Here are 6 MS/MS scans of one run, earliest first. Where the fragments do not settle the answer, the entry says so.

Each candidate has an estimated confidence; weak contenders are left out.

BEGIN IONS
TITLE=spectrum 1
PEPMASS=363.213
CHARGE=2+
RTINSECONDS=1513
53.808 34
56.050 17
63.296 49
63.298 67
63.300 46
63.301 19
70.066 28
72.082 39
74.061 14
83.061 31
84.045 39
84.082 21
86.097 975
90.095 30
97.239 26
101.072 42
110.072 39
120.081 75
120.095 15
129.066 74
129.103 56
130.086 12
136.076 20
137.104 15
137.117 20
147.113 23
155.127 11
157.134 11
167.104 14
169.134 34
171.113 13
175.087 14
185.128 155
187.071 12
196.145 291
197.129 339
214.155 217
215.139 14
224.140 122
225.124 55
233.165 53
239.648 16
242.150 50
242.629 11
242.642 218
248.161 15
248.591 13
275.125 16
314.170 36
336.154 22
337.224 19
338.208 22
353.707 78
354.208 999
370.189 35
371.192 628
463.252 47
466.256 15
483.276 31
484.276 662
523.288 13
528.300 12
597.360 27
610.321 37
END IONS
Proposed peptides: no peptide assigned
Precursor neutral mass: 724.411 Da

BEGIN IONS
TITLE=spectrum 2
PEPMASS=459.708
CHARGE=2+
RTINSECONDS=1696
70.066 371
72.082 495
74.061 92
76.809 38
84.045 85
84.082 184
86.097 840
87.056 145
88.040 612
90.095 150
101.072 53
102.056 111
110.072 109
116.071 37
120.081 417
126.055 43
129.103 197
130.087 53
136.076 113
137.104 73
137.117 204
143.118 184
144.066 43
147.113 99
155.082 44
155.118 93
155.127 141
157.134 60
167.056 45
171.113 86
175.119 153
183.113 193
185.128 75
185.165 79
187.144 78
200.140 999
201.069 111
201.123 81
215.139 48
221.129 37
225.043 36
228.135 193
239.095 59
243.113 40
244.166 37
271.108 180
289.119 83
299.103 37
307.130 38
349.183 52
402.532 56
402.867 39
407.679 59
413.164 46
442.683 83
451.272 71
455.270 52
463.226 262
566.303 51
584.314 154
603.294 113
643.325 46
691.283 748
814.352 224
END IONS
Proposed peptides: {"NLC(nem)NSSR": "about even, 60%"}
Precursor neutral mass: 917.401 Da
Matched peaks:
mz,ion
175.12,y1
349.18,y3
463.23,y4
691.28,y5
228.14,b2
87.06,a1
200.14,a2
86.10,imm(L/I)

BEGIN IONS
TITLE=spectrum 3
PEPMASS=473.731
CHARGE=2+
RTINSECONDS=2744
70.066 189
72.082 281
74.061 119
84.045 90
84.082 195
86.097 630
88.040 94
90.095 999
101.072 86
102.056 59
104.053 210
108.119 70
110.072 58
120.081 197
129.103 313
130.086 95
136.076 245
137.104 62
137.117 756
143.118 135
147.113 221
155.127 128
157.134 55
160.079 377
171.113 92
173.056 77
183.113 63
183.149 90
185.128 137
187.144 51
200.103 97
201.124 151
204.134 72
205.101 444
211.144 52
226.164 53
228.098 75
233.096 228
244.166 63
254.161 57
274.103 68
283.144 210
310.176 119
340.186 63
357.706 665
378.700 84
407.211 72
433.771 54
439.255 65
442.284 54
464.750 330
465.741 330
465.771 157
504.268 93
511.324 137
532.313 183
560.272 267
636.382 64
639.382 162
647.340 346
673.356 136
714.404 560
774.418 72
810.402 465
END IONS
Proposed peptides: {"DGTLSYYK": "more likely than not, 65%"}
Precursor neutral mass: 945.447 Da
Matched peaks:
mz,ion
147.11,y1
310.18,y2
560.27,y4
673.36,y5
173.06,b2
274.10,b3
129.10,y1-H2O
130.09,y1-NH3
378.70,y6-H2O++
407.21,y7-H2O++
88.04,a1
74.06,imm(T)
84.08,imm(K-NH3)
86.10,imm(L/I)
136.08,imm(Y)

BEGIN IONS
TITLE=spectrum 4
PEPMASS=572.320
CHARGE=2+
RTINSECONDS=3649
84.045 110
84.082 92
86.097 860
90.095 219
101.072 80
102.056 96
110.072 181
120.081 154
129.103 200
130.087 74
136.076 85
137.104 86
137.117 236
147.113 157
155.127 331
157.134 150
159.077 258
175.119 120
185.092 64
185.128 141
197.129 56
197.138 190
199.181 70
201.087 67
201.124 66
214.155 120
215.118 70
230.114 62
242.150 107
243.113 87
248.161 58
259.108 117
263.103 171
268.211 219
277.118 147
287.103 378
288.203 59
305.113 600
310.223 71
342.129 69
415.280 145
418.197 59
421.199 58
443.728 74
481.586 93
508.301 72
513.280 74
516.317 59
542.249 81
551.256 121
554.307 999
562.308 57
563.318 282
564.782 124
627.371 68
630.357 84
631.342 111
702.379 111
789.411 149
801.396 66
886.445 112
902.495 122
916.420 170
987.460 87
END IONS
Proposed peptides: {"QLLSAGIDQAK": "highly likely, 85%"}
Formula: C49H86N14O17; Protein: CDC45L (Cdc45, O96989); Species: Drosophila melanogaster; Precursor neutral mass: 1142.625 Da; Order not fixed by the main ion series: Q1-L2, G6-A10
Matched peaks:
mz,ion
147.11,y1
631.34,y6
702.38,y7
789.41,y8
902.50,y9
242.15,b2
129.10,y1-H2O
130.09,y1-NH3
201.12,y2-NH3
101.07,a1
214.16,a2
563.32,precursor-H2O++
84.05,imm(Q-NH3)
84.08,imm(K-NH3)
86.10,imm(L/I)

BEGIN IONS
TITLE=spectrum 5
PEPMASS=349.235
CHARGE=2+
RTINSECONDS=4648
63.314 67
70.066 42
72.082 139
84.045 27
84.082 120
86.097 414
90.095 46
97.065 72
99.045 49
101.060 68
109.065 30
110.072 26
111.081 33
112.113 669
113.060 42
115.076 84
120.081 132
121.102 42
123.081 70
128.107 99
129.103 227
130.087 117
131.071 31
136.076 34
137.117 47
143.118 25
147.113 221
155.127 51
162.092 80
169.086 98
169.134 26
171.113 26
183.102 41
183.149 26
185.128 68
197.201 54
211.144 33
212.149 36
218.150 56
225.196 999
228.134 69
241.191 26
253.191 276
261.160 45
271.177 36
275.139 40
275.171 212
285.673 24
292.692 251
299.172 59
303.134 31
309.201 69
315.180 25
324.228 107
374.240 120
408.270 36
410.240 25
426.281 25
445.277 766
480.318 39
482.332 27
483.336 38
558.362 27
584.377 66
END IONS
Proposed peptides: none found
Precursor neutral mass: 696.455 Da

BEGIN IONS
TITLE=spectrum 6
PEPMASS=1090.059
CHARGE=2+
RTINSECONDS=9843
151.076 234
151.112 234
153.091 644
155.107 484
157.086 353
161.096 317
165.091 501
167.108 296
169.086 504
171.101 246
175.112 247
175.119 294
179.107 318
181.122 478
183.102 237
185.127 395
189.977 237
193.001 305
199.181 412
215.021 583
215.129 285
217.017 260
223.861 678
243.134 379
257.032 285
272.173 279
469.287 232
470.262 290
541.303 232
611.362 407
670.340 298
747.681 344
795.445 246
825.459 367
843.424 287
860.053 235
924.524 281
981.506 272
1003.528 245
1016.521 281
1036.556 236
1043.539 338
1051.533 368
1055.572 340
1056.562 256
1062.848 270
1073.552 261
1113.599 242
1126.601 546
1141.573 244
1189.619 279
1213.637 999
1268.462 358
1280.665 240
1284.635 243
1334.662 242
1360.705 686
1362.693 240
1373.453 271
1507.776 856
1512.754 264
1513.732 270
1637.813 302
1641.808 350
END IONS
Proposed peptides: unknown
Precursor neutral mass: 2178.103 Da

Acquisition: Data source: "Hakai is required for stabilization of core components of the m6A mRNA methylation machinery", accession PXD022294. Sample from Drosophila melanogaster. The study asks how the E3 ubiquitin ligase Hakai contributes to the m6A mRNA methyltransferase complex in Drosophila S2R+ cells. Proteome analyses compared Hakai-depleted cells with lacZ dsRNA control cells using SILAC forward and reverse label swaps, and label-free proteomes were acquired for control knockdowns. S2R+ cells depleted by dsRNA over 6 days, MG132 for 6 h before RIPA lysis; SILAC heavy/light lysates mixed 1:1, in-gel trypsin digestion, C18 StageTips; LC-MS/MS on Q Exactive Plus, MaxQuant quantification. Recorded for this sample: strain: S2R+; material: cells; silac mix: Hakai knockdown (heavy) vs lacZ control knockdown (light), forward. Proteolysis: trypsin. How were the spectra acquired? On Q Exactive Plus, using HCD.